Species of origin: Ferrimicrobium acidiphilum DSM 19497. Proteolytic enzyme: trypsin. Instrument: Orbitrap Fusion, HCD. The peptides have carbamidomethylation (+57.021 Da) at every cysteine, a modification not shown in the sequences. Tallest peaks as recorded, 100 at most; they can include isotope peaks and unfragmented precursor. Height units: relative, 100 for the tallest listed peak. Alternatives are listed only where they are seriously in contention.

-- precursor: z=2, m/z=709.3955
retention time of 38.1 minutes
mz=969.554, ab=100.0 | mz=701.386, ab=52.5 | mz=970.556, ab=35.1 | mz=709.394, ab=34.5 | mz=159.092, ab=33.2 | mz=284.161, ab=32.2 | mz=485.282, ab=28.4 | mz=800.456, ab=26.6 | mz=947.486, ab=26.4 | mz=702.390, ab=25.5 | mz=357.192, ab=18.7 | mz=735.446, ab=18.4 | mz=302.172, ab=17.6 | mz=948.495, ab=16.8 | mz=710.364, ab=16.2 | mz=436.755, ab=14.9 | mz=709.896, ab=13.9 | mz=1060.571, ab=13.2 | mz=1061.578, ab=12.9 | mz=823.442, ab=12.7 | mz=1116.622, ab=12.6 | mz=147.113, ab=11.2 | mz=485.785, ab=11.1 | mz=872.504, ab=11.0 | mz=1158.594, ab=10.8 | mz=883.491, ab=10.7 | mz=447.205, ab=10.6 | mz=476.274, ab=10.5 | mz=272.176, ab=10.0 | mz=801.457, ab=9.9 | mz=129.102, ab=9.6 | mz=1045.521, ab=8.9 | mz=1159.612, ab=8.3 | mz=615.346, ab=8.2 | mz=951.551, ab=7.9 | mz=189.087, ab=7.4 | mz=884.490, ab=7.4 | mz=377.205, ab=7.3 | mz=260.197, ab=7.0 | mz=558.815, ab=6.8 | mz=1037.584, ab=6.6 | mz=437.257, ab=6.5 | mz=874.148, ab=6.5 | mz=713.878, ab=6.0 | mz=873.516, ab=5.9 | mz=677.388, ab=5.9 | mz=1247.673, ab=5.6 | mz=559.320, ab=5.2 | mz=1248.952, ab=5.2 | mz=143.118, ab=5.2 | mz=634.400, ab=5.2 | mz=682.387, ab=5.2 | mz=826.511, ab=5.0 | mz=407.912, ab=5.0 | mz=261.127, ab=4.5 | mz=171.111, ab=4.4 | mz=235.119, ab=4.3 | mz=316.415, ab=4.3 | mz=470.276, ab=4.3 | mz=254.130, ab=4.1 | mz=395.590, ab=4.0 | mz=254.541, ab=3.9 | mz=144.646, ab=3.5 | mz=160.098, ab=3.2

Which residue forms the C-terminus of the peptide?
Residue: lysine (K).

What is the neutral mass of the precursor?
Multiplying (m/z − 1.00728) by 2 gives a neutral mass of 1416.776 Da.

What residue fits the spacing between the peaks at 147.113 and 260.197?
The difference is 113.084, which corresponds to leucine or isoleucine (L/I), residue mass 113.084.

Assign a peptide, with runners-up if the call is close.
{"TSLFPHTFGGIIK": "99%"}

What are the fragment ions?
y1-H2O = 129.10; y1 = 147.11; b2 = 189.09; int PH = 235.12; y2 = 260.20; b3-H2O = 284.16; b3 = 302.17; y8++ = 436.76; y8++ iso1 = 437.26; y9-H2O++ = 476.27; y9++ = 485.28; y9++ iso1 = 485.79; y10++ = 558.82; y10++ iso1 = 559.32; y11++ = 615.35; y6 = 634.40; prec++ = 709.39; prec++ iso1 = 709.90; y7 = 735.45; y8 = 872.50; y9-H2O = 951.55; y9 = 969.55; y9 iso1 = 970.56; b10 = 1045.52; y10 = 1116.62; b11 = 1158.59

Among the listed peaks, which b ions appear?
b2, b3, b10 and b11.

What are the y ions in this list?
y1, y2, y6, y7, y8, y9, y10 and y11.

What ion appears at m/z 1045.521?
m/z 1045.521 represents b10, namely the first 10 residues (TSLFPHTFGG), charge 1+.

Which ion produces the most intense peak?
m/z 969.554 is y9: the last 9 residues (PHTFGGIIK), charge 1+.